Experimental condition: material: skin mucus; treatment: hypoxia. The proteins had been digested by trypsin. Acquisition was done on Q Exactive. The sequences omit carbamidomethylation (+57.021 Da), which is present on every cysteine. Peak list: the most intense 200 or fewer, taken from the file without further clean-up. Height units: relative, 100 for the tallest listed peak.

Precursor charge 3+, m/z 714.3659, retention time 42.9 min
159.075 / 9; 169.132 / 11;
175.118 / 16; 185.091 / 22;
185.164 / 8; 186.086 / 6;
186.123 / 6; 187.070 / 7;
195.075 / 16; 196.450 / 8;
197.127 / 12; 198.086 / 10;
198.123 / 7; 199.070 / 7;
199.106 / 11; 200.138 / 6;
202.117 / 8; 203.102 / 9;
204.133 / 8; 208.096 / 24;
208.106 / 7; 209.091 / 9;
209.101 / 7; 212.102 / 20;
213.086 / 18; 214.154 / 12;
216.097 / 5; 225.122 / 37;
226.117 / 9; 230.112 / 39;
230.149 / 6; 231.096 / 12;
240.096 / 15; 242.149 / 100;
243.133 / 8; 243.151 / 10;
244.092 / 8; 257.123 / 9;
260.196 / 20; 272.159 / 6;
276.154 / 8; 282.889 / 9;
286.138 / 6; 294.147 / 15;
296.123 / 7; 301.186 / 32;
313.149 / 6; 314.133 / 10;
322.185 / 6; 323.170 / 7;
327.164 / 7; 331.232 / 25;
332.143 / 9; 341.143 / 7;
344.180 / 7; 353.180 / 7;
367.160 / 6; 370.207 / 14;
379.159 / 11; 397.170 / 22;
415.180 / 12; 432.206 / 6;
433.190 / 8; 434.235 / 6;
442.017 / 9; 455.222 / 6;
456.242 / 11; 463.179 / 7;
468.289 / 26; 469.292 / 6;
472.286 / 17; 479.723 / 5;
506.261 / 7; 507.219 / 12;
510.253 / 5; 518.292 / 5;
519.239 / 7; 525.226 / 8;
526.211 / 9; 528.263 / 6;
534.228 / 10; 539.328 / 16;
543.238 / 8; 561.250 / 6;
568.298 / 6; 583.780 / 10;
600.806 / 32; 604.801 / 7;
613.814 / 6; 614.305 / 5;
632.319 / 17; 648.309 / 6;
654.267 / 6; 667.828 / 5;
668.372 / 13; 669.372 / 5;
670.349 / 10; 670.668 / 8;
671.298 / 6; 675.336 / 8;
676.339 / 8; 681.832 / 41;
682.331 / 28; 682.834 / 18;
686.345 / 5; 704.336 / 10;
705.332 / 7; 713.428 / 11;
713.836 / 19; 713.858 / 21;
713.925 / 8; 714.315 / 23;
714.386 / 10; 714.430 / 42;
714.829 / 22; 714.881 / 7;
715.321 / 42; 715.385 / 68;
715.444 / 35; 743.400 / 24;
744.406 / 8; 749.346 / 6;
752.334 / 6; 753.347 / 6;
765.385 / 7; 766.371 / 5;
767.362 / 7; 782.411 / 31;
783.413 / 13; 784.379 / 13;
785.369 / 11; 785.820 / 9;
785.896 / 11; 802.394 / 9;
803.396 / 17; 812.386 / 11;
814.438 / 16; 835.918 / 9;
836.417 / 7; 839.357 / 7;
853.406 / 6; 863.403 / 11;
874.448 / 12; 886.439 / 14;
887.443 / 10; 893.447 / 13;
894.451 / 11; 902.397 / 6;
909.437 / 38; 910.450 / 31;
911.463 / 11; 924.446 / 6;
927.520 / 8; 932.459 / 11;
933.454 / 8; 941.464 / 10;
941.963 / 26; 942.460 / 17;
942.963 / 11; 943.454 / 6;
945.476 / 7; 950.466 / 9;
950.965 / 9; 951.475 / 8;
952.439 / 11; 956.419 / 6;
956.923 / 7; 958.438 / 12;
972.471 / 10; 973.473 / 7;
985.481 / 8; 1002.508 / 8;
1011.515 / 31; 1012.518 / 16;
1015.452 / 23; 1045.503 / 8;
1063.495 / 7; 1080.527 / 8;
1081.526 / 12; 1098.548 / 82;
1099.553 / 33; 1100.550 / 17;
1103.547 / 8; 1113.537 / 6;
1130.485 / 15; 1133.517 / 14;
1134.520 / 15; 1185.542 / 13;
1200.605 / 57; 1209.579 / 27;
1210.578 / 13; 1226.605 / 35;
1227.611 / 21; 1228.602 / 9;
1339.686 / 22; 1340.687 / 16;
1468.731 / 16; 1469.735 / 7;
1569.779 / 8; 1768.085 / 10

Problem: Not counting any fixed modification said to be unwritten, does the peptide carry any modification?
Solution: No, there is none to report.

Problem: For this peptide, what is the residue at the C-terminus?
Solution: Lysine, written K.

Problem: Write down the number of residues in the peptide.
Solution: Residues: 19.

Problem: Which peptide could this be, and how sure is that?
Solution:
#1 LQQTTTELQSTQNEAHALK [high]

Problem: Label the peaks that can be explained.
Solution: 214.15 [a2], 225.12 [b2-17], 242.15 [b2], 243.15 [b2 13C], 260.20 [y2], 314.13 [internal TTE-18], 322.19 [internal HAL], 331.23 [y3], 332.14 [internal TTE], 344.18 [internal TEL], 353.18 [b3-17], 370.21 [b3], 432.21 [internal QTTT], 433.19 [internal TTTE], 468.29 [y4], 469.29 [y4 13C], 506.26 [y9^2], 539.33 [y5], 604.80 [y11-18^2], 668.37 [y6], 669.37 [y6 13C], 670.35 [y12^2], 765.39 [y7-17], 782.41 [y7], 783.41 [y7 13C], 784.38 [b7-18], 785.37 [b7-17], 802.39 [b7], 835.92 [y15^2], 836.42 [y15^2 13C], 886.44 [y16^2], 893.45 [y8-17], 894.45 [y8-17 13C], 941.46 [y17-18^2], 941.96 [y17-17^2], 942.46 [y17-17^2 13C], 942.96 [y17-17^2 13C2], 950.47 [y17^2], 950.97 [y17^2 13C], 1011.52 [y9], 1012.52 [y9 13C], 1081.53 [y10-17], 1098.55 [y10], 1099.55 [y10 13C], 1100.55 [y10 13C2], 1113.54 [b10-17], 1209.58 [y11-17], 1210.58 [y11-17 13C], 1226.61 [y11], 1227.61 [y11 13C], 1339.69 [y12], 1340.69 [y12 13C], 1468.73 [y13], 1469.74 [y13 13C], 1569.78 [y14]

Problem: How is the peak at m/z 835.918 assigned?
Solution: m/z 835.918 is y15^2: the last 15 residues (TTELQSTQNEAHALK), charge 2+.

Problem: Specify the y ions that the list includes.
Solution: y2, y3, y4, y5, y6, y7, y9, y10, y11, y12, y13, y14, y15, y16 and y17.

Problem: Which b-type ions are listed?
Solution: b2, b3 and b7.